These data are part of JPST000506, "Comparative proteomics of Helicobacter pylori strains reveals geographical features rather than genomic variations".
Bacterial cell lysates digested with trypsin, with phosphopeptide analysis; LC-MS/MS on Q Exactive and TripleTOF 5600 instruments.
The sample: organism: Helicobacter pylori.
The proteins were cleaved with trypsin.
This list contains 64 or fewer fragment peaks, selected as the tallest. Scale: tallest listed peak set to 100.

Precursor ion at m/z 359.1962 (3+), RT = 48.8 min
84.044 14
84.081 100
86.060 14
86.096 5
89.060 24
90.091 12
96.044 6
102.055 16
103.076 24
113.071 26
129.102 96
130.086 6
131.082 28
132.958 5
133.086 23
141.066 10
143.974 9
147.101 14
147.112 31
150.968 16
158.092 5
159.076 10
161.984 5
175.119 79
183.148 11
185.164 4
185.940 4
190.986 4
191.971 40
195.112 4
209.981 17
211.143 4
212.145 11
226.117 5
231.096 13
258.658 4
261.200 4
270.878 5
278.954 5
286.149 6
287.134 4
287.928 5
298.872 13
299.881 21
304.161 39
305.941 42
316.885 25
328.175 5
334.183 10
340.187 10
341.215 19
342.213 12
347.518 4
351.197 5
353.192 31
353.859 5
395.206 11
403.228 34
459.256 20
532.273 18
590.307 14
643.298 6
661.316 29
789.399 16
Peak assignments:
| m/z | ion |
|---|---|
| 175.119 | y1 +R |
| 304.161 | y2 +E |
| 403.228 | y3 +V |
| 532.273 | y4 +E |
| 661.316 | y5 +E |
| 789.399 | y6 +K |
| 395.206 | y6++ |
| 459.256 | y7++ +K |
| 340.187 | y8+++ +T |
| 159.076 | b2 +GT |
| 158.092 | y1-NH3 |
| 286.149 | y2-H2O |
| 287.134 | y2-NH3 |
| 643.298 | y5-H2O |
| 141.066 | b2-H2O |
| 328.175 | b6-H2O++ |
| 131.082 | a2 |
| 353.192 | p-H2O+++ |
| 84.044 | immonium E-H2O |
| 84.081 | immonium K-NH3 |
| 102.055 | immonium E |
Call: GTKKEEVER
Probability: 0.99
Close rivals: -
PTMs: none
Chemical formula: C44H78N14O17
Mass error: -0.2 ppm
Explained intensity: 44%
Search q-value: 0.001
Protein's organism: Helicobacter pylori
Observed mass: 1074.567 Da
Order not fixed by the main ion series: none